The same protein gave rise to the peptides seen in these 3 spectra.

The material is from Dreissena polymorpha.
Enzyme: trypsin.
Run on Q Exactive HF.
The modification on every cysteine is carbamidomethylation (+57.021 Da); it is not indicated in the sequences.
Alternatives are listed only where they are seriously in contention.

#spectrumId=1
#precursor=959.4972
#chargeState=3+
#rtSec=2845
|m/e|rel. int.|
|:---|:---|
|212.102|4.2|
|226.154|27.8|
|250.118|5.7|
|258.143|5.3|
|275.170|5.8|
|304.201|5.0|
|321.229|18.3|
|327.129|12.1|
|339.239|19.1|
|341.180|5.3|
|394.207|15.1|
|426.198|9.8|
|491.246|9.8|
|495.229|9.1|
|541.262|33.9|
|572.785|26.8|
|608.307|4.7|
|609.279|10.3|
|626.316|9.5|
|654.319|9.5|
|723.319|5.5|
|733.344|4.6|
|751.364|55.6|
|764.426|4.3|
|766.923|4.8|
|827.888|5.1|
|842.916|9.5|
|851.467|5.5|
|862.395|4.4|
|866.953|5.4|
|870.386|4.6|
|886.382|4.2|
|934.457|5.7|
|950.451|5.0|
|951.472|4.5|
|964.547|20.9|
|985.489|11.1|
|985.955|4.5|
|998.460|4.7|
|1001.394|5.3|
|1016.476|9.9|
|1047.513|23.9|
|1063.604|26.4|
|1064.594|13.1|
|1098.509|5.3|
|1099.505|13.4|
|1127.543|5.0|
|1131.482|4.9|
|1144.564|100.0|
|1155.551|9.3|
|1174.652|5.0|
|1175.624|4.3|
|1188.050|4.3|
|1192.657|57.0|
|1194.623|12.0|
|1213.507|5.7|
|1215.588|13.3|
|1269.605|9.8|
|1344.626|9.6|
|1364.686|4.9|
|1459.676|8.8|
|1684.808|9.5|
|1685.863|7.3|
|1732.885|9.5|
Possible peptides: {"KPLPDNVSIVEPKDEAPPAQPYSEQK": "very high, 99%"}
Explained peaks:
  226.154 b2
  258.143 y2-NH3
  275.170 y2
  321.229 b3-H2O
  327.129 int(PDN)
  339.239 b3
  341.180 int(PKD)
  394.207 int(PPAQ)
  426.198 int(PDNV)
  491.246 y4
  541.262 int(PKDEA)
  572.785 y10^2
  608.307 y11^2
  626.316 int(PDNVSI)
  654.319 y5
  733.344 y6-H2O
  751.364 y6
  764.426 b7
  766.923 b14^2
  842.916 y15^2
  851.467 b8
  862.395 y7-NH3
  866.953 b16^2
  950.451 y8
  964.547 b9
  1047.513 y9
  1063.604 b10
  1127.543 y10-NH3
  1144.564 y10
  1174.652 b11-H2O
  1175.624 b11-NH3
  1192.657 b11
  1215.588 y11
  1269.605 y23^2
  1344.626 y12
  1459.676 y13
  1684.808 y15
  1732.885 b16

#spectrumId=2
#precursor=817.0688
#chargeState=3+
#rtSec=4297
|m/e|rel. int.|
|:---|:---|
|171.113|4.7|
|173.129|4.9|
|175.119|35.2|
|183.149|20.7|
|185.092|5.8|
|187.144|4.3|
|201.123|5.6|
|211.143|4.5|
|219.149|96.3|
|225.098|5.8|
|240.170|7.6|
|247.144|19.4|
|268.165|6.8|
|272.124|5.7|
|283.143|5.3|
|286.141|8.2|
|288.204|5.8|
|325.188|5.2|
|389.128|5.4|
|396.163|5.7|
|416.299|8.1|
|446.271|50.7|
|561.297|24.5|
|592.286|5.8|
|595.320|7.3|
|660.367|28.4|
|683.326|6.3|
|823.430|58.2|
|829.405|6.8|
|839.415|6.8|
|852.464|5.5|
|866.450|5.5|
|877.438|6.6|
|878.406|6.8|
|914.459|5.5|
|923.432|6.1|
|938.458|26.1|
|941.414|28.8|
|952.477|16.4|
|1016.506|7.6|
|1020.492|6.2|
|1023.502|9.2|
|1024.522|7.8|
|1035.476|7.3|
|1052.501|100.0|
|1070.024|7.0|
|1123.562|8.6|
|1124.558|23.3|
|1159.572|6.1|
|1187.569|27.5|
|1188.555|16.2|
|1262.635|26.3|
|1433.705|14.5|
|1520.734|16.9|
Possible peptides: {"FVDGLM[Oxidation]IHSGNPINDYVDTAVR": "very high, 99%"}
Explained peaks:
  171.113 int(GL)
  175.119 y1
  183.149 int(PI-CO)
  211.143 int(PI)
  219.149 a2
  225.098 int(HS)
  247.144 b2
  272.124 int(VDG)
  286.141 int(DGL)
  325.188 int(NPI)
  396.163 int(HSGN)
  446.271 y4
  561.297 y5
  660.367 y6
  823.430 y7
  829.405 y15^2
  877.438 y16-NH3^2
  938.458 y8
  1035.476 y9-NH3
  1052.501 y9
  1262.635 y11
  1433.705 y13
  1520.734 y14

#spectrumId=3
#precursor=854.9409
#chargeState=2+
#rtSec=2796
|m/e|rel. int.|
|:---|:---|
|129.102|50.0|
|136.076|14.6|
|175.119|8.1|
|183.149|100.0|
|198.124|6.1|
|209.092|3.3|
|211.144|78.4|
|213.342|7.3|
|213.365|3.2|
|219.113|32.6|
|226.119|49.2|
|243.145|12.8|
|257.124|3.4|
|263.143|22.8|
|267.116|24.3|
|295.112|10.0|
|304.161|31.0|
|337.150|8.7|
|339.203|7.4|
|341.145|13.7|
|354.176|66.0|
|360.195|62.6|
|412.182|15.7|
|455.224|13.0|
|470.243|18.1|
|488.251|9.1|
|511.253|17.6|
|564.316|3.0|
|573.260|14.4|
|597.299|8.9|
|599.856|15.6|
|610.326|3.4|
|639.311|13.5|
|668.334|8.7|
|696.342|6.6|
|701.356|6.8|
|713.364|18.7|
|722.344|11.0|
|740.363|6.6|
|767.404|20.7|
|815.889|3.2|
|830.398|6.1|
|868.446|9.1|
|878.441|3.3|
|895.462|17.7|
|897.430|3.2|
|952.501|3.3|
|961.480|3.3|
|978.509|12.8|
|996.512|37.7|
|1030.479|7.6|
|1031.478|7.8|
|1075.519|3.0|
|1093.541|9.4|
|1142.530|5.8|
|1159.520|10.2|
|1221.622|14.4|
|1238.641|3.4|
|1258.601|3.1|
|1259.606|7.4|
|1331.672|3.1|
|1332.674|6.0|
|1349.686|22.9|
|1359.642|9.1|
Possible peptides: {"GAKPQDAVQTPQQPIM": "very high, 99%"}
Explained peaks:
  263.143 y2
  339.203 int(QPI)
  341.145 int(PQD)
  354.176 int(PQQ)
  360.195 y3
  412.182 int(PQDA)
  455.224 int(QTPQ)
  470.243 y4-H2O
  488.251 y4
  511.253 int(PQDAV)
  564.316 int(PQQPI)
  597.299 b6
  639.311 int(PQDAVQ)
  668.334 b7
  696.342 y6-NH3
  713.364 y6
  767.404 b8
  878.441 b9-NH3
  895.462 b9
  978.509 b10-H2O
  996.512 b10
  1221.622 b12
  1331.672 b13-H2O
  1349.686 b13

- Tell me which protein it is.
  40S ribosomal protein S3 (DPMN_117223, A0A9D4KPG3).

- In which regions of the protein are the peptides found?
  FVDGLMIHSGNPINDYVDTAVR (152-173), KPLPDNVSIVEPKDEAPPAQPYSEQK (202-227), GAKPQDAVQTPQQPIM (228-243).

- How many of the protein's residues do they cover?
  64 of 243 residues, which is 26%.